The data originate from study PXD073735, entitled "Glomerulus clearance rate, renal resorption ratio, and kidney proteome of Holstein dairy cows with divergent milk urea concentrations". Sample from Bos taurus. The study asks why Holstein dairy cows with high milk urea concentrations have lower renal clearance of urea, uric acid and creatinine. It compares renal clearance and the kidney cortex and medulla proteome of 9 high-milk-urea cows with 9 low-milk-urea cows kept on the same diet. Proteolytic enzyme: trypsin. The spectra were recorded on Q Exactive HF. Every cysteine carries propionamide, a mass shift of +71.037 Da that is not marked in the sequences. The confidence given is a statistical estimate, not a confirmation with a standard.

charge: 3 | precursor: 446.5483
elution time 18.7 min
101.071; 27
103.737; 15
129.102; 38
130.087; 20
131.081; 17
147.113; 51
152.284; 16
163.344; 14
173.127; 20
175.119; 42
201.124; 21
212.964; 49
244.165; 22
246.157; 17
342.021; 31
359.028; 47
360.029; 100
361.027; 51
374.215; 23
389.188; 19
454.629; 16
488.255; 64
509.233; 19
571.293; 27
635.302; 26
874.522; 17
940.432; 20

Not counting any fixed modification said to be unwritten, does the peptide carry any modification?
Yes. Modification list: oxidation on M3 and oxidation on M7.

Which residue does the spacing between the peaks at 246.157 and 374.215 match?
The gap amounts to 128.058; the matching residue is glutamine (Q) at residue mass 128.059.

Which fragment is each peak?
imm Q	101.071
y1	175.119
y2	246.157
y3	374.215
b3	389.188
y4	488.255
y5-CH4SO	571.293
y5	635.302

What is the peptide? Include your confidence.
IQM[Oxidation]SNLM[Oxidation]NQAR - confident

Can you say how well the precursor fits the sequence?
The calculated m/z equals 446.5482; accordingly, the error equals +0.2 ppm.

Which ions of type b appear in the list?
b3.

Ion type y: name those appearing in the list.
y1, y2, y3, y4 and y5.